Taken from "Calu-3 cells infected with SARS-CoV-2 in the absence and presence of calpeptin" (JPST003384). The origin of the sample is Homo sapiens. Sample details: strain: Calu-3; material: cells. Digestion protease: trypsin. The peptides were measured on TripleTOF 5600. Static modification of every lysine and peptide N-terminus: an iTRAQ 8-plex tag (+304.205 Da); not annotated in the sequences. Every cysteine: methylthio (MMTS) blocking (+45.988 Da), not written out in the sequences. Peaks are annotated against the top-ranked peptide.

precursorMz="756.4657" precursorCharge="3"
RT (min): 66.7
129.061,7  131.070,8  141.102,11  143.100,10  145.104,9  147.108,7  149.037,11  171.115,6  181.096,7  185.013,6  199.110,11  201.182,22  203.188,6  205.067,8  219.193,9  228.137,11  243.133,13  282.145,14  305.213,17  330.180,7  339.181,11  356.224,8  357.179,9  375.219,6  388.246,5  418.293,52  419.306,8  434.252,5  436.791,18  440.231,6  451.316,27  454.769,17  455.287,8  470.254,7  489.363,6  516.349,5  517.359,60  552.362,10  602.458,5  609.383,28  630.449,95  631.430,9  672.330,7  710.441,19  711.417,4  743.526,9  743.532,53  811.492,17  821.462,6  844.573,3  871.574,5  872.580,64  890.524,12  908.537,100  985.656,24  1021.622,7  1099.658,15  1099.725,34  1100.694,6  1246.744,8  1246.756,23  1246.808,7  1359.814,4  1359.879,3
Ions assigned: y1+ = 451.32, y2+ = 552.36, y3+ = 609.38, y4+ = 710.44, y5+ = 811.49, y6+ = 908.54, y6++ = 454.77, y7+ = 1021.62, b1+ = 418.29, b2+ = 517.36, b3+ = 630.45, b4+ = 743.53, b5+ = 872.58, b6+ = 985.66, b7+ = 1099.73, b8+ = 1246.76, b9+ = 1359.88, y6-H2O+ = 890.52, a2+ = 489.36, a3+ = 602.46, internal LE = 243.13, internal VLLE = 455.29, tag ion = 305.21
Interpretation: LVLLELNFLPTTGTK (prob. 0.99)
Monoisotopic mass: 2266.3762 Da; Matched intensity: 67%; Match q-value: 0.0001; Species: Homo sapiens; Precursor neutral mass: 2266.375 Da; Order taken from the database: none